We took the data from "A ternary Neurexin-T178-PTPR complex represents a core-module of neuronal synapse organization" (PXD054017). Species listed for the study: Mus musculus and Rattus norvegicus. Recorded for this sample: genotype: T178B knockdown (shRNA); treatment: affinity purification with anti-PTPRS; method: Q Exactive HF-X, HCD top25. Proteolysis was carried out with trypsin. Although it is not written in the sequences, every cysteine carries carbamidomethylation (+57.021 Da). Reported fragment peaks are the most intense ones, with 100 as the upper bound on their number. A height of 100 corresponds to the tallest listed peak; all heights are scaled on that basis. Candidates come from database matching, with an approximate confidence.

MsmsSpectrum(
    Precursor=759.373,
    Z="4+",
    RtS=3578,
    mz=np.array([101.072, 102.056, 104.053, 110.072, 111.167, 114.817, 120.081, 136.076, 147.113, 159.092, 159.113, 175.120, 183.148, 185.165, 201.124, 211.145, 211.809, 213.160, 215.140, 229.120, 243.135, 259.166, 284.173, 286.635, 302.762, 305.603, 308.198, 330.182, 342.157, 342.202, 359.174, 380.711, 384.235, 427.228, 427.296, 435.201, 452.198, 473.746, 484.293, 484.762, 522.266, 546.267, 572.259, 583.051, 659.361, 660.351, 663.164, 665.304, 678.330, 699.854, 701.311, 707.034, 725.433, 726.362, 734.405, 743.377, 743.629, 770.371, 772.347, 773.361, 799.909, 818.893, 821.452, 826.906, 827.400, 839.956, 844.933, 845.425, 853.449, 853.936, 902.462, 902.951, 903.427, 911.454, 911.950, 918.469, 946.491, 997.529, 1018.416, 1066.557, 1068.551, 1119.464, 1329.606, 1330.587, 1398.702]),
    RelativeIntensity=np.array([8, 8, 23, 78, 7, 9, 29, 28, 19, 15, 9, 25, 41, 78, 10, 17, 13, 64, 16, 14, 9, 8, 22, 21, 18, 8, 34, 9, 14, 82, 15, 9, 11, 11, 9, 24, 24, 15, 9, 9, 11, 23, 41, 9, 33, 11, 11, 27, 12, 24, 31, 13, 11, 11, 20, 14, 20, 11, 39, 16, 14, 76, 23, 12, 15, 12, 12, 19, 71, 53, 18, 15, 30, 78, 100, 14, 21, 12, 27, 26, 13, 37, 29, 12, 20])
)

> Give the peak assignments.
175.120 is y1 +R, 435.201 is y3 +ME, 572.259 is y4 +H, 286.635 is y4++, 701.311 is y5 +E, 772.347 is y6 +A, 452.198 is y7++ +M, 1018.416 is y8 +D, 1119.464 is y9 +T, 1329.606 is y11 +PI, 665.304 is y11++, 770.371 is y13++ +PI, 818.893 is y14++ +P, 546.267 is y14+++, 384.235 is b3 +RIN, 659.361 is b5 +FQ, 330.182 is b5++, 380.711 is b6++ +T, 1398.702 is b12, 699.854 is b12++, 853.449 is b15++ +PPI, 1066.557 is b19++, 743.377 is b6-NH3, 997.529 is b9-CH4SO, 522.266 is b9-H2O++, 844.933 is b15-NH3++, 308.198 is internal-PPI, 101.072 is imm(Q), 102.056 is imm(E), 104.053 is imm(M), 110.072 is imm(H), 120.081 is imm(F)

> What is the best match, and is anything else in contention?
RINFQTPGM(ox)LSHPPIPITDMAEHMER
ID confidence: confident

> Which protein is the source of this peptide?
Receptor-type tyrosine-protein phosphatase S (Ptprs, B0V2N1, Mus musculus), residues 1318 to 1343 (not unique: other genes encoding it, 3).

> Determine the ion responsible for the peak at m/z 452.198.
What appears at m/z 452.198 is y7++, namely the last 7 residues (MAEHMER), charge 2+.

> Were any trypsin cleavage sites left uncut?
The chain stayed uncut after R1, which makes 1.